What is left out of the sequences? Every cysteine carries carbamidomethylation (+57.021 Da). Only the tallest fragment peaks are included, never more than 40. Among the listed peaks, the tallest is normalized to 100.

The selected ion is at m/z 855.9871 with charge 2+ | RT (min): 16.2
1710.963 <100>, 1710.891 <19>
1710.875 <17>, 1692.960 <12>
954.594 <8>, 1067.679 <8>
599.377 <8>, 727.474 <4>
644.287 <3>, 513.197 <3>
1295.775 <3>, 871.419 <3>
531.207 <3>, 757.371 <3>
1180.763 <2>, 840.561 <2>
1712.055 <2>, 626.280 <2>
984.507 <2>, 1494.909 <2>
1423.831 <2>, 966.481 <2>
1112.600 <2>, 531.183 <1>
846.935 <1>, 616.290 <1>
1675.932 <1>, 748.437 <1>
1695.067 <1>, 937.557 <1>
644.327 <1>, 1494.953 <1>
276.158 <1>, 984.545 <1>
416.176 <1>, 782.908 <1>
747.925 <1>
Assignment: ESAQDIINLKPLIEK, high
Modifications: none
Monoisotopic mass: 1709.9564 Da
Error: +1.9 ppm
Backbone bonds with an ion: 10 of 14
Neutral mass: 1709.960 Da
Stretches of unproven order: E1-S2, P11-I13, E14-K15
Marked peaks: 276.158 (y2) | 416.176 (b4) | 513.197 (b5-H2O) | 531.207 (b5) | 599.377 (y5) | 616.290 (a6) | 626.280 (b6-H2O) | 644.287 (b6) | 727.474 (y6) | 757.371 (b7) | 840.561 (y7) | 871.419 (b8) | 937.557 (y8-NH3) | 954.594 (y8) | 966.481 (b9-H2O) | 984.507 (b9) | 1067.679 (y9) | 1112.600 (b10) | 1180.763 (y10) | 1295.775 (y11) | 1423.831 (y12) | 1494.909 (y13) | 1710.963 (precursor)

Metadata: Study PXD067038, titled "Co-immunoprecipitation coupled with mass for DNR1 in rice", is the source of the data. Sample origin: Oryza sativa. Conditions of this sample: strain: Zhonghua 11; genotype: pAct::DNR1-Flag transgenic; treatment: anti-Flag co-immunoprecipitation of DNR1-Flag; extract: anti-Flag immunoprecipitate, gel band. Proteins were cut into peptides with trypsin. Fragmentation was carried out by CID, with autoflex as the instrument.